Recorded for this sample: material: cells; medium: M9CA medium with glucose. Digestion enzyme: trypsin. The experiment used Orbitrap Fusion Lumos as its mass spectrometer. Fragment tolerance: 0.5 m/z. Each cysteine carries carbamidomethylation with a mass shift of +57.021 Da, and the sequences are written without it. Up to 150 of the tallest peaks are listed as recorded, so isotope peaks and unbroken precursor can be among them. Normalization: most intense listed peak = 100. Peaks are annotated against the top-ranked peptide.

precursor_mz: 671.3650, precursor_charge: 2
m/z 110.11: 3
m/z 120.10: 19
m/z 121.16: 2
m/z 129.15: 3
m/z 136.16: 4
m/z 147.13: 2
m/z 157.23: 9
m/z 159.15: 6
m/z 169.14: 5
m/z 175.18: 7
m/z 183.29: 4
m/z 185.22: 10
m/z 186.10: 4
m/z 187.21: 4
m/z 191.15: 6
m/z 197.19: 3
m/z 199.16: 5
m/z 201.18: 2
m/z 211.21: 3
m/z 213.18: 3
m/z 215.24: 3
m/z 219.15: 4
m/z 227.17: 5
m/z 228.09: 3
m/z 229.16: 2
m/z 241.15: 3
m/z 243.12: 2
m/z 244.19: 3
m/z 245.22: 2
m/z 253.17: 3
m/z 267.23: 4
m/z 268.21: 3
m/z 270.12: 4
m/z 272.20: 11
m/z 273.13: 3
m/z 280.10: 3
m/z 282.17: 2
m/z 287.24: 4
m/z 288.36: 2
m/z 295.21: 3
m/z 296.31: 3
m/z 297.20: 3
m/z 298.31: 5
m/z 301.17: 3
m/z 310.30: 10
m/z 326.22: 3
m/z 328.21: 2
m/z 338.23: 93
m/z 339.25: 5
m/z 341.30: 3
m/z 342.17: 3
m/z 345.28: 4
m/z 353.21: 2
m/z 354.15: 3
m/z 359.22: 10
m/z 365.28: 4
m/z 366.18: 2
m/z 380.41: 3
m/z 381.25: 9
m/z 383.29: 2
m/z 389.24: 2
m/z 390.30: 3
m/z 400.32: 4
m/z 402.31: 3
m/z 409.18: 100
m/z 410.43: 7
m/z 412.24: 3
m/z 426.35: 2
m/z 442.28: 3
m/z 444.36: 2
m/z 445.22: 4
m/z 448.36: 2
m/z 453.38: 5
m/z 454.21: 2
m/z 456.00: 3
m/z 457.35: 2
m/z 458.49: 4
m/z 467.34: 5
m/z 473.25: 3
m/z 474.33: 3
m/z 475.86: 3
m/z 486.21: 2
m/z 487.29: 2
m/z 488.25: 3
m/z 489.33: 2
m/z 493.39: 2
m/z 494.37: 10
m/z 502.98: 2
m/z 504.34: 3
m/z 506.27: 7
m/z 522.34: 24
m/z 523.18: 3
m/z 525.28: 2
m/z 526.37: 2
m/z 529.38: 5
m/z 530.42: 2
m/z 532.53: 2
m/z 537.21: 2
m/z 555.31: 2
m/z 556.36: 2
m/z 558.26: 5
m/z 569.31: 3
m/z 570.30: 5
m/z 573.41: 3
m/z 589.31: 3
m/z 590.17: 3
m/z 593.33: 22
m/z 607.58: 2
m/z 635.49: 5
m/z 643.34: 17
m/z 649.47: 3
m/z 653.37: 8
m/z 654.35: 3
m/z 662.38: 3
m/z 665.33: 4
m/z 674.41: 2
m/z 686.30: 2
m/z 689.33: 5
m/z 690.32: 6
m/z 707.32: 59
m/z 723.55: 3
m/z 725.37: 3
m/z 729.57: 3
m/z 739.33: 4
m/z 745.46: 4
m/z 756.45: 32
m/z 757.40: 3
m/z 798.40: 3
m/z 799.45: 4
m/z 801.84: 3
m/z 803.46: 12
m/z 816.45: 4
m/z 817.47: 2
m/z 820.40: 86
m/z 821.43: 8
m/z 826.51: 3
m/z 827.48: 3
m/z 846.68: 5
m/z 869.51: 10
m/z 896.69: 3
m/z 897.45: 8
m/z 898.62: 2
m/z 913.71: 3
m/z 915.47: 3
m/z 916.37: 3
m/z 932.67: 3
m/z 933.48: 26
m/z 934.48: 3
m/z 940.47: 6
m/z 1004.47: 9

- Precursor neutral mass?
  (m/z − 1.00728) × 2 = 1340.715 Da.

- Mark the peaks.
  y1 = 175.18, y2 = 272.20, y3 = 359.22, y4 = 506.27, y5 = 593.33, y6 = 707.32, y7 = 820.40, y8 = 933.48, y9 = 1004.47, b3 = 338.23, b4 = 409.18, b5 = 522.34, b6 = 635.49, y4-H2O = 488.25, y6-H2O = 689.33, y7-NH3 = 803.46, y8-H2O = 915.47, b5-H2O = 504.34, a3 = 310.30, a4 = 381.25, a5 = 494.37, b5 iso1 = 523.18, y7 iso1 = 821.43, y8 iso1 = 934.48

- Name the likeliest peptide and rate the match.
  (-17.03)-QLLAILNSM(+15.99)SPR (99%)